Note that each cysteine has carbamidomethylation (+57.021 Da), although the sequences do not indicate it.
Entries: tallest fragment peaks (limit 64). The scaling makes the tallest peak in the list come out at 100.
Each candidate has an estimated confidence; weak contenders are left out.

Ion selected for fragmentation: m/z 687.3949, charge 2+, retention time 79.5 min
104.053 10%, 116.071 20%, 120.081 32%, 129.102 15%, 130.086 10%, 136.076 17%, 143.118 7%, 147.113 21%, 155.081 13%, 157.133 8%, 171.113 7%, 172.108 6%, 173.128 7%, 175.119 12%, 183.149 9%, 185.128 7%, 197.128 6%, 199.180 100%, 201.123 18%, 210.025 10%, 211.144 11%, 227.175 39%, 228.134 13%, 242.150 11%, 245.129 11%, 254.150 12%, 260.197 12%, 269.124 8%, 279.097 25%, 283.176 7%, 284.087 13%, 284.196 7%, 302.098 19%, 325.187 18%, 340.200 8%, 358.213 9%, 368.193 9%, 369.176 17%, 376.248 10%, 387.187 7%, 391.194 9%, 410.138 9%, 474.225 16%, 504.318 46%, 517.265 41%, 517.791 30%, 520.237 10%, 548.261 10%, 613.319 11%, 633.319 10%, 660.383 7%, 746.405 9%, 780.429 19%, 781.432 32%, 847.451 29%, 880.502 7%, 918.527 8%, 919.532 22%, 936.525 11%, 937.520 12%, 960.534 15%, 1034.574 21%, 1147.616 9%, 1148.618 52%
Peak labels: y1 +K at 147.113; y2 +L at 260.197; y4 +PF at 504.318; y6 +FE at 780.429; y8 +GV at 936.525; y11 +GGP at 1147.616; b2 +IL at 227.175; b3 +G at 284.196; y1-H2O at 129.102; y1-NH3 at 130.086; a2 at 199.180; int LGG at 228.134; int PGV at 254.150; int GGPG at 269.124; int LGGP at 325.187; int PFL at 358.213; immonium F at 120.081; y8 13C at 937.520
Possible peptides:
  ILGGPGVFEPFLK - 99%
Mods: none
Molecular formula: C68H104N14O16
Calculated mass: 1372.7755 Da
Intensity explained: 38%
Bond coverage: 7 of 12
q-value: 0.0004
Protein match: Peptidase M1 leukotriene A4 hydrolase/aminopeptidase C-terminal domain-containing protein (PLOB_00014538, A0ABN8R7U0)
Position in protein: 442-454
Measured neutral mass: 1372.775 Da
Order not fixed by the main ion series: G4-P5, G6-V7, F8-E9, P10-F11
Probable second peptide in the scan: EGDILTLLESER (2+, m/z 687.86): y1 at 175.119; b3 at 302.098; y3 at 391.194; y4 at 520.237; y5 at 633.319; y6 at 746.405; y7 at 847.451; y8 at 960.534

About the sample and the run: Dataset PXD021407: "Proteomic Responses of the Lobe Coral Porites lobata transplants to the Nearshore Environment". The sample is from Porites lobata. The sample: material: coral fragment; extract: host S9 post-mitochondrial protein fraction, tryptic digest. Peptides were generated by digestion with trypsin. Spectra were recorded on Q Exactive using HCD fragmentation.